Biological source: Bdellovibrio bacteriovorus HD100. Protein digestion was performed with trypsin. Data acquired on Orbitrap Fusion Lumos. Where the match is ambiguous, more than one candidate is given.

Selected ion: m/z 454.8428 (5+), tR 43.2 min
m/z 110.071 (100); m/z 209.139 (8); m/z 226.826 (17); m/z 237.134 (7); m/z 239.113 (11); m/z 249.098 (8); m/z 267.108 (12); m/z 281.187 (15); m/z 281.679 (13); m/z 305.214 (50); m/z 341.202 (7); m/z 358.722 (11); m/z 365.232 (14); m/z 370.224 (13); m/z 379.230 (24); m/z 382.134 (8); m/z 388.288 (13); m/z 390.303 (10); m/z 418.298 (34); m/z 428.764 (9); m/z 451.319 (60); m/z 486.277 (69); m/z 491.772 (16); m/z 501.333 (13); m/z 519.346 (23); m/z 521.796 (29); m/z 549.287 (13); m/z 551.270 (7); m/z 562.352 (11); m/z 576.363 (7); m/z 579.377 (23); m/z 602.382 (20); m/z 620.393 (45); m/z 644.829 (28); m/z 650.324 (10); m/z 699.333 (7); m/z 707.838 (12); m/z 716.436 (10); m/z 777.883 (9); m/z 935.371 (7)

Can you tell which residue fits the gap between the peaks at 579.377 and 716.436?
A difference of 137.059 is observed; it matches histidine (H), residue mass 137.059.

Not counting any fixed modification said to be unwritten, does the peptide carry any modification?
Yes, this peptide carries a TMTpro tag on the N-terminus and a TMTpro tag on K14.

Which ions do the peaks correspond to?
mz,ion
110.07,Imm-H
209.14,internal HV-CO
237.13,internal HV
239.11,internal TH
249.10,internal HE-H2O
267.11,internal HE
281.68,y2-NH3++
305.21,cleaved tag
358.72,y3++
370.22,b4-H2O++
379.23,b4++
382.13,internal DHE
390.30,a1+
418.30,b1+
428.76,b5++
451.32,y1+
486.28,b6++
491.77,y5++
501.33,b2-H2O+
519.35,b2+
521.80,b7++
549.29,y6++
562.35,y2-NH3+
579.38,y2+
602.38,b3-H2O+
620.39,b3+
644.83,b9++
650.32,y8++
707.84,y9++
716.44,y3+
777.88,b11++

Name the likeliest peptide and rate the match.
[TMTpro]-LTTHVDAMDHEHQK[TMTpro], 0.99

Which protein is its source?
Hemerythrin-like domain-containing protein (Bd3532, Q6MHK9), residues 13 to 26.

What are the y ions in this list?
y1, y2, y3, y5, y6, y8 and y9.

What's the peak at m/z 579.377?
m/z 579.377 is labelled y2+, which refers to the last 2 residues (QK), charge 1+.